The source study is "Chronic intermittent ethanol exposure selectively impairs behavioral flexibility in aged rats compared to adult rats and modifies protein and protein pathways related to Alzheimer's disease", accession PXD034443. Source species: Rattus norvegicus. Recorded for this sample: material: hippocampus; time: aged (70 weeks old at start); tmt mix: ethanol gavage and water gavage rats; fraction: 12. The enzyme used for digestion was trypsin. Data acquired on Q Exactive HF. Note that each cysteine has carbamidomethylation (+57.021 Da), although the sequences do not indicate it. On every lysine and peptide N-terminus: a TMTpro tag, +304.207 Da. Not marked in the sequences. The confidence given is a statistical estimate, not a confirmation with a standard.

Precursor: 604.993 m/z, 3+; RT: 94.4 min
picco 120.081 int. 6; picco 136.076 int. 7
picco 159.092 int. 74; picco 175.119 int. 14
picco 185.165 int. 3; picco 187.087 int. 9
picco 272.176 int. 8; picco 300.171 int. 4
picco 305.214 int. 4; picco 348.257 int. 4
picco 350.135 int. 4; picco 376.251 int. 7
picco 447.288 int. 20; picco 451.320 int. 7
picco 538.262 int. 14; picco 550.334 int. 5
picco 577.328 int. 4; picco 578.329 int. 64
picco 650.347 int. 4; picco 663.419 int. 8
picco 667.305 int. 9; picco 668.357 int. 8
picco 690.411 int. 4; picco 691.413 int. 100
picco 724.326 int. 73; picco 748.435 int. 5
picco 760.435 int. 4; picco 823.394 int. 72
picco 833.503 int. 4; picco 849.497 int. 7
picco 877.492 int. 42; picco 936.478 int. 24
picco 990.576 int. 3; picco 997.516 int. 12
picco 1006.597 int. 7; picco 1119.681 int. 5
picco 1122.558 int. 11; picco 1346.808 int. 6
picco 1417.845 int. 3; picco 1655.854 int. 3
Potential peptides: {"AAMIWIVGEYAER": 0.99}
Modifications: only the fixed ones; Calculated mass: 1811.9565 Da; Explained intensity: 86%; Bonds covered: 10 of 12; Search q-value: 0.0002; Observed mass: 1811.957 Da; Residues the ladder does not order: Y10-E12
Peak identities: 691.413 = b4, 159.092 = W immonium, 724.326 = y6, 823.394 = y7, 578.329 = b3, 877.492 = b5, 936.478 = y8, 447.288 = b2, 538.262 = y4, 175.119 = y1, 1122.558 = y9, 667.305 = y5, 272.176 = IW-CO internal, 663.419 = a4, 849.497 = a5, 136.076 = Y immonium, 376.251 = b1, 550.334 = a3, 305.214 = cleaved tag, 348.257 = a1, 300.171 = IW internal, 350.135 = GEY internal, 990.576 = b6